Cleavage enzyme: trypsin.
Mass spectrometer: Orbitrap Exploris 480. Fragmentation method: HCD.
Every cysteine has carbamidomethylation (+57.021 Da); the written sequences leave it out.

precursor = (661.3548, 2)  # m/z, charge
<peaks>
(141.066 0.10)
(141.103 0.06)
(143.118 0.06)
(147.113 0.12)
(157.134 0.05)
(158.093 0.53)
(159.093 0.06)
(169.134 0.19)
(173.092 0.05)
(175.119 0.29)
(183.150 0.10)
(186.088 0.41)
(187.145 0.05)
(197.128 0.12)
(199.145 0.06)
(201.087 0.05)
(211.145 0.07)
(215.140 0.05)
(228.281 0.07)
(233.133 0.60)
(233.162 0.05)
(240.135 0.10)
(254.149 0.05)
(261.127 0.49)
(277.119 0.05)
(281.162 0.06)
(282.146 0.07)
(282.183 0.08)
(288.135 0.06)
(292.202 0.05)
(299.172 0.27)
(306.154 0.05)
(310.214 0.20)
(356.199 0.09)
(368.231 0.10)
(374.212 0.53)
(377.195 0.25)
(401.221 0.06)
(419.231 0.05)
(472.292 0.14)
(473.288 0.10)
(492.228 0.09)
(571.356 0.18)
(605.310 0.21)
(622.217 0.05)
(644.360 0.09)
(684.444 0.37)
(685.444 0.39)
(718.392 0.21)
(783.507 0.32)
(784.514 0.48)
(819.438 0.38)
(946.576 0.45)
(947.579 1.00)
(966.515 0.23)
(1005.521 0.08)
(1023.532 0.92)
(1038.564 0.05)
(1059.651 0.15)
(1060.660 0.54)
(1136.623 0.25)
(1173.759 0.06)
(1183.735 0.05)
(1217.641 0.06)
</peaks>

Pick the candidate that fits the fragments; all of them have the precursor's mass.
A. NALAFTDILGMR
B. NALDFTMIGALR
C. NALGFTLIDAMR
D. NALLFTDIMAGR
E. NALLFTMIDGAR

NALGFTLIDAMR, labeled C. Number of matched b and y ions: 6 for A, 5 for B, 13 for C, 5 for D and 5 for E.

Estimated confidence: 0.90
Ion assignments:
175.119	y1+ +R
306.154	y2+ +M
377.195	y3+ +A
492.228	y4+ +D
605.310	y5+ +I
718.392	y6+ +L
819.438	y7+ +T
966.515	y8+ +F
1023.532	y9+ +G
1136.623	y10+ +L
186.088	b2+ +NA
299.172	b3+ +L
356.199	b4+ +G
401.221	y7-H2O++
1005.521	y9-H2O+
281.162	b3-H2O+
282.146	b3-NH3+
158.093	a2+
419.231	internal-LGFT
Likely interfering peptide: M[Oxidation]LLYVIVSPLR (2+), giving b2+ 261.127, b3+ 374.212, y4+ 472.292, y5+ 571.356, y6+ 684.444, y7+ 783.507, y8+ 946.576